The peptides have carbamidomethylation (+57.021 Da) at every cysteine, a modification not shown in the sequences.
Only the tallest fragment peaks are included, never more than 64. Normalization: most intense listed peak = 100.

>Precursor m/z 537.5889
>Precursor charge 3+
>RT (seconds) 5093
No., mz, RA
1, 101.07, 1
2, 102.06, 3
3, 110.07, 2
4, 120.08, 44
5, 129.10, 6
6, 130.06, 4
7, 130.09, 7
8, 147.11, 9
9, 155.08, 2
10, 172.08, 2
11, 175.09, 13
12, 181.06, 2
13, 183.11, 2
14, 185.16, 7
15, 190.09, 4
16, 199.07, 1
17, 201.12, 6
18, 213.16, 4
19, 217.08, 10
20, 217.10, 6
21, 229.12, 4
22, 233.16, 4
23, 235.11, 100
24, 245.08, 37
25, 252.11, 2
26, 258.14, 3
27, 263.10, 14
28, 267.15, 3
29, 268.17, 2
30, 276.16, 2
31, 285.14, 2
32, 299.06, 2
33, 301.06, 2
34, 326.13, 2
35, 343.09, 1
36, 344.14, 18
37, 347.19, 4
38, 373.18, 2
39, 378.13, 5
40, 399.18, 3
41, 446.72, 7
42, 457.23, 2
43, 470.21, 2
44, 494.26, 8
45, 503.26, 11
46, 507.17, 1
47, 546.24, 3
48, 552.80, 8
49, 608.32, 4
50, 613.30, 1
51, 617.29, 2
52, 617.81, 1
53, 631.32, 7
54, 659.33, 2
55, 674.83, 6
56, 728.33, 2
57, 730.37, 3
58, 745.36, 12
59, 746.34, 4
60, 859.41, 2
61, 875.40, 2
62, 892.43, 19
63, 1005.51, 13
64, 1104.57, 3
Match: DFDEVLFNHFAEK - near certain, 99%
PTMs: none; Chemical formula: C75H103N17O23; Explained intensity: 86%; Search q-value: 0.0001; Organism: Marchantia polymorpha
Assignments: 102.06 E immonium, 110.07 H immonium, 120.08 F immonium, 129.10 y1-18, 130.09 y1-17, 147.11 y1, 185.16 internal VL-28, 201.12 internal EV-28, 213.16 internal VL, 217.08 internal DE-28, 229.12 internal EV, 235.11 a2, 245.08 internal DE, 252.11 internal NH, 258.14 y2-18, 263.10 b2, 276.16 y2, 285.14 internal HF, 326.13 internal DEV-18, 344.14 internal DEV, 347.19 y3, 373.18 y6^2, 378.13 b3, 399.18 internal FNH, 446.72 y7^2, 457.23 internal DEVL, 470.21 internal NHFA, 494.26 y4, 503.26 y8^2, 507.17 b4, 546.24 internal FNHF, 552.80 y9^2, 608.32 y10-18^2, 631.32 y5, 674.83 y11^2, 728.33 y6-17, 745.36 y6, 875.40 y7-17, 892.43 y7, 1005.51 y8, 1104.57 y9

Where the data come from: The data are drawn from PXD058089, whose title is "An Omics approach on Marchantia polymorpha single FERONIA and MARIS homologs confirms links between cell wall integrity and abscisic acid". The sample analysed here came from Marchantia polymorpha. Sample details: run type: fraction series; material: thallus with rhizoids; pooled conditions: Tak-1, Tak-2, Mpfer-1, Mpmri-1; extract: strong cation exchange fractionation; fraction: SCX fraction 7. The digesting enzyme was trypsin. Acquisition details: instrument Q Exactive Plus, fragmentation HCD.